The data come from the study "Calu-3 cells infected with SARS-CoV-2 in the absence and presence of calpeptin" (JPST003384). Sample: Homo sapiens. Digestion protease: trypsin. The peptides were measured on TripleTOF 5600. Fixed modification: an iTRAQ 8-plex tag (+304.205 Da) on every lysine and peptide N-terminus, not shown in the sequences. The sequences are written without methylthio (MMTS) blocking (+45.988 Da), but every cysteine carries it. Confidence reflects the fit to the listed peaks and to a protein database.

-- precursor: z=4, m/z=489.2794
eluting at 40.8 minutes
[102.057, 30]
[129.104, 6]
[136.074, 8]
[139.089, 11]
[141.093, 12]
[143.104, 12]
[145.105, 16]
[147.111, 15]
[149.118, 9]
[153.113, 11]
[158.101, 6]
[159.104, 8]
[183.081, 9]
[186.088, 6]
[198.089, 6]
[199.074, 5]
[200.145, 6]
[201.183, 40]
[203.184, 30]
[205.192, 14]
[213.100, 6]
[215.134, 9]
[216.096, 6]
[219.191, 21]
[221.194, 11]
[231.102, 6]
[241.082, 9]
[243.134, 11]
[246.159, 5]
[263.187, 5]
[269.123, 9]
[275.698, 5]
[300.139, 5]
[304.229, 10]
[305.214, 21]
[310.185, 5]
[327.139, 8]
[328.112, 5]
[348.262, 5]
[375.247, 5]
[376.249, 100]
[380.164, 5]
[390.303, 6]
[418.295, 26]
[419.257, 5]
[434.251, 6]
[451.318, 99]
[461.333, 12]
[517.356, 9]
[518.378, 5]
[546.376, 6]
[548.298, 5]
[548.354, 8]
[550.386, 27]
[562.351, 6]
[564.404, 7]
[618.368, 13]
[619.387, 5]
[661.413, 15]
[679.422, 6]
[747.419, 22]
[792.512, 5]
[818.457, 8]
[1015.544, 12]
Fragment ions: 451.318 y1 +K; 550.386 y2 +V; 275.698 y2 2+; 679.422 y3 +E; 792.512 y4 +L; 376.249 b1 +A; 618.368 b3 +LE; 747.419 b4 +E; 818.457 b5 +A; 661.413 y3-H2O; 1015.544 b7-H2O; 461.333 a2; 305.214 intact tag
ID: ALEEANTELEVK [0.99]
PTMs: only the fixed ones; Source protein: Keratin, type I cytoskeletal 17 (KRT17, Q04695); Organism: Homo sapiens